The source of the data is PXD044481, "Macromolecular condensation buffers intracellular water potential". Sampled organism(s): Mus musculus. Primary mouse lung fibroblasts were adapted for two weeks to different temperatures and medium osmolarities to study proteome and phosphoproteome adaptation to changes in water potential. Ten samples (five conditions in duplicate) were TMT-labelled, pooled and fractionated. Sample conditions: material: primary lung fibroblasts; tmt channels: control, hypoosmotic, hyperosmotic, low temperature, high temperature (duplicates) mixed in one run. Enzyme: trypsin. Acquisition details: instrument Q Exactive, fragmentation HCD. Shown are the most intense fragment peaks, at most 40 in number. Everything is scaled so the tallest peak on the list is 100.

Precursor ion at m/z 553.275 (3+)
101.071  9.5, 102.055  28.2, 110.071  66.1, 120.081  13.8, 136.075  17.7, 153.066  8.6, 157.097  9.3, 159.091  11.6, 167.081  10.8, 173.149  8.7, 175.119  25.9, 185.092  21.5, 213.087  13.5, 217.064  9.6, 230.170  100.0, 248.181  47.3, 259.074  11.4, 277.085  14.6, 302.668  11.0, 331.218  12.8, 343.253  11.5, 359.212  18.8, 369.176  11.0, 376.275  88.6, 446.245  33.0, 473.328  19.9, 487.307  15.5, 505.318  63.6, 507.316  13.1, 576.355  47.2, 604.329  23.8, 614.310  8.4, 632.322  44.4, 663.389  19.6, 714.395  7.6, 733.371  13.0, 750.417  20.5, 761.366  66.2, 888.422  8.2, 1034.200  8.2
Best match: [+229.1629]-ESWEM[+15.9949]SSAEK[+229.1629] - 0.99
PTMs: a TMT 6/10/11-plex tag on the N-terminus, oxidation on M5 and a TMT 6/10/11-plex tag on K10
Molecular formula: C65[13C]8H114N14[15N]2O25S
Share of listed intensity explained: 64%
Cleavages seen: 9 of 9
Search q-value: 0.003
From protein: Peptidyl-prolyl cis-trans isomerase FKBP4 (Fkbp4, P30416)
Position in protein: 257-266
Neutral mass: 1656.803 Da
Residues whose order the peaks leave open: none
Marked peaks:
102.06,imm(E)
159.09,imm(W)
230.17,whole tag
259.07,internal EM[+15.9949]-H2O
277.09,internal EM[+15.9949]
331.22,a(1)
359.21,b(1)
376.28,y(1)
446.25,b(2)
487.31,y(2)-H2O
505.32,y(2)
576.36,y(3)
604.33,a(3)
614.31,b(3)-H2O
632.32,b(3)
663.39,y(4)
733.37,a(4)
750.42,y(5)
761.37,b(4)